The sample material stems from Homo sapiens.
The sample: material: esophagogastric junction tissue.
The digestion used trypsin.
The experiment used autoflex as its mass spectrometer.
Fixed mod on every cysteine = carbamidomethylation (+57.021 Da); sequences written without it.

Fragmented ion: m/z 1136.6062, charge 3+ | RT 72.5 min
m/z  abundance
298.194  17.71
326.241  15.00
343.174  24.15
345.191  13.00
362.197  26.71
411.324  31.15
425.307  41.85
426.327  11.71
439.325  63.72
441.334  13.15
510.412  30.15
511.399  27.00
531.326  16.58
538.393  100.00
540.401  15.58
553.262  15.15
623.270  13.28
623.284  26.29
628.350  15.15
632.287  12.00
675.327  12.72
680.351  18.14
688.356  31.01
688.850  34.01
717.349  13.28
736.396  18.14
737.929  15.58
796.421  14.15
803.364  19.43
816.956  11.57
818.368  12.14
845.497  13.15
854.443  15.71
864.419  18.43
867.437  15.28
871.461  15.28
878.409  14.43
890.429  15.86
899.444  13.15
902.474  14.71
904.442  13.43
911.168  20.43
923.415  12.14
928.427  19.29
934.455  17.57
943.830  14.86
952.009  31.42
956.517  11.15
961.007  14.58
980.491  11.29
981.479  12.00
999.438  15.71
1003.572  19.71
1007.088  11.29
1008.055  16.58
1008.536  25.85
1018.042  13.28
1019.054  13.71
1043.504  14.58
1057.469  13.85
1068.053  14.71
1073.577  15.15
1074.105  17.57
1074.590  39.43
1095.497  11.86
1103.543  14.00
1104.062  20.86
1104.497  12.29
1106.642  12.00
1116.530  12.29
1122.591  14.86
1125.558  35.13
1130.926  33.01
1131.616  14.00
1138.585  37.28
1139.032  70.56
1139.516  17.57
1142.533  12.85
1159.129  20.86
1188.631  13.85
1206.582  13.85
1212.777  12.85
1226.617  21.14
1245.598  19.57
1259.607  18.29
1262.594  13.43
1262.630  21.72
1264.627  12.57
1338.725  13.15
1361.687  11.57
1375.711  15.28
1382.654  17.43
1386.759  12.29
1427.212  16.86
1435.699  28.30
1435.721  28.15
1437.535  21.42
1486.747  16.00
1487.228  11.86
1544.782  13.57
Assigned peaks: 326.241: b3+, 362.197: y3+, 439.325: b4+, 538.393: b5+, 623.284: y5+, 688.356: y12++, 736.396: y13-NH3++, 816.956: b15++, 864.419: y7+, 952.009: b18-NH3++, 1008.055: b19-H2O++, 1008.536: b19-NH3++, 1073.577: b20++, 1130.926: precursor-NH3+++, 1159.129: b22++, 1245.598: y11-NH3+, 1262.630: y11+, 1375.711: y12+, 1427.212: y26-NH3++, 1435.699: y26++
Putative IDs:
- LLVLVPPSKPECGIEGETIIGNNIQLTCQSK [90%]
Modified residues: only the fixed ones; Chemical formula: C148H251N39O48S2; Calculated monoisotopic mass: 3406.7840 Da; Intensity explained: 28%; Bond coverage: 10 of 30; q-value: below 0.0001; Observed mass: 3406.797 Da; Residues the ladder does not order: L1-V3, P6-E15, G16-I19, G21-N22, N23-I24, Q25-L26, T27-C28, Q29-K31